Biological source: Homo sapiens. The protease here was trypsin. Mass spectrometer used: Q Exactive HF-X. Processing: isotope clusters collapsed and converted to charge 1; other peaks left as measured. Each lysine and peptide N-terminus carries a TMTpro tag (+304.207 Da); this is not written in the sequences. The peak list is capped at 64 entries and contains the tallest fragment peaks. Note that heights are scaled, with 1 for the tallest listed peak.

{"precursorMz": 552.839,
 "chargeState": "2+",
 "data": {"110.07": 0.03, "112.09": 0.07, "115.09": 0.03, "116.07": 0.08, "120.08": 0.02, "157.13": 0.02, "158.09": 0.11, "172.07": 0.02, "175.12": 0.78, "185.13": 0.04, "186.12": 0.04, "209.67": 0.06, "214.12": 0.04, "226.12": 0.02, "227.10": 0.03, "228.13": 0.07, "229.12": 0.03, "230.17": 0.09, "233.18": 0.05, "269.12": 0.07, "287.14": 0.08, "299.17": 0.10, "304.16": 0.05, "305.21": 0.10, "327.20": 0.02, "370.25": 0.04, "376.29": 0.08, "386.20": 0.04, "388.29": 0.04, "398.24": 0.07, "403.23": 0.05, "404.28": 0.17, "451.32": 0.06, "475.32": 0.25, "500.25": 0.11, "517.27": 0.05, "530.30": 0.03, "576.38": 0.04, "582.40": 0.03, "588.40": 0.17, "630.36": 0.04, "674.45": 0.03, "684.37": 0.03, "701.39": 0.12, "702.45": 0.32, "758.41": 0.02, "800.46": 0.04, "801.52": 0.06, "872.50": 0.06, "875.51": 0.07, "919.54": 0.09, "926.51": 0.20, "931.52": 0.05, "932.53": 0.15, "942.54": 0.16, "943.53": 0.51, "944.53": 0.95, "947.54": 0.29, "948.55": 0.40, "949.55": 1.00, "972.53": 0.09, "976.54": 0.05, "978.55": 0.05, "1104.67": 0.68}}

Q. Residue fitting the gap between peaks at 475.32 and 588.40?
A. The difference is 113.08, which corresponds to leucine or isoleucine (L/I), residue mass 113.08.

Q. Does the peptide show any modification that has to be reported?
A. No, there is none to report.

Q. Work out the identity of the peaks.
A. y_1 +R 175.12 | y_2 +E 304.16 | y_3 +V 403.23 | y_4 +N 517.27 | y_5 +L 630.36 | y_6 +A 701.39 | b_1 +V 404.28 | b_2 +A 475.32 | b_3 +L 588.40 | b_4 +N 702.45 | b_5 +V 801.52 | y_1-NH3 158.09 | y_2-NH3 287.14 | y_3-NH3 386.20 | y_4-NH3 500.25 | y_6-NH3 684.37 | a_1 376.29 | a_4 674.45 | precursor 1104.67 | internal ALN 299.17 | internal LNV 327.20 | internal ALNV 398.24 | imm. R-NH3 112.09 | tag ion 305.21

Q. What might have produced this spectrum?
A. VALNVER (confident)

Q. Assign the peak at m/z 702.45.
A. m/z 702.45 is labelled b_4, which refers to the first 4 residues (VALN), charge 1+.

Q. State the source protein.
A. SPRY domain-containing protein 4 (SPRYD4, Q8WW59), residues 64 to 70.

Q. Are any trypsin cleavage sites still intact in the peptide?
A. No site was missed.